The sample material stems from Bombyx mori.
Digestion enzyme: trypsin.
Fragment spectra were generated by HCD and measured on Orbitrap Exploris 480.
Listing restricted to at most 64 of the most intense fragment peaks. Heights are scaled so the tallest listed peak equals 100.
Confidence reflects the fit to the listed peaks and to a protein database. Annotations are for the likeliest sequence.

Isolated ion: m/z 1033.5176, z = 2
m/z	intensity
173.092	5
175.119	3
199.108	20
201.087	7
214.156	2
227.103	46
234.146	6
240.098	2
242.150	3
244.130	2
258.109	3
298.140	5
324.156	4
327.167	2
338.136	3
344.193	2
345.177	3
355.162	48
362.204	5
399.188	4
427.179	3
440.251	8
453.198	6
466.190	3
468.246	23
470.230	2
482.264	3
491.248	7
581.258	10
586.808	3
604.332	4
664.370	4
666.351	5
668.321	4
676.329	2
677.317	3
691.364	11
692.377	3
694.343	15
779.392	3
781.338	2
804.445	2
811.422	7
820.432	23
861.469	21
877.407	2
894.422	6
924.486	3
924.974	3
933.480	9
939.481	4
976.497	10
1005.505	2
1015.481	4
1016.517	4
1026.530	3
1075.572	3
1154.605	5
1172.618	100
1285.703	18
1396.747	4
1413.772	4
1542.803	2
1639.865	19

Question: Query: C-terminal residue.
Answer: The residue is lysine (K).

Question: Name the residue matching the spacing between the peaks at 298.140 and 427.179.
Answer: That is a gap of 129.039, so it matches glutamate (E) (residue mass 129.043).

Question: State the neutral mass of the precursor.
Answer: 2065.021 Da, calculated as (m/z − 1.00728) × 2.

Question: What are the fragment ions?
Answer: a2 (173.092), internal-EP-CO (199.108), b2 (201.087), internal-QL-CO (214.156), internal-EP (227.103), y2 (234.146), internal-EQ-H2O (240.098), internal-QL (242.150), internal-EQ (258.109), b3 (298.140), internal-PEP (324.156), y3-H2O (344.193), y3-NH3 (345.177), internal-PEQ (355.162), y3 (362.204), a4 (399.188), b4 (427.179), internal-EPEP (453.198), internal-PEQL (468.246), internal-PVN[Deamidated]GL (482.264), y4 (491.248), internal-PEPEQ (581.258), y11 2+ (586.808), y5 (604.332), internal-PEQLPV (664.370), y6 (691.364), internal-PEPEQL (694.343), b7 (781.338), y7 (804.445), y15-H2O 2+ (811.422), y15 2+ (820.432), y8 (861.469), b8 (894.422), y17-NH3 2+ (924.974), y17 2+ (933.480), y9 (976.497), y10 (1075.572), y11-H2O (1154.605), y11 (1172.618), y12 (1285.703), y13-NH3 (1396.747), y13 (1413.772), y14 (1542.803), y15 (1639.865)

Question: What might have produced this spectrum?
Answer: AEPEPEQLPVN[Deamidated]GLSLEQSK
Probability correct: 0.99

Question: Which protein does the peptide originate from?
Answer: Uncharacterized protein (A0A8R2QW25), residues 235 to 253.

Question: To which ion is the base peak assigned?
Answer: At m/z 1172.618: y11, corresponding to the last 11 residues (PVNGLSLEQSK), charge 1+.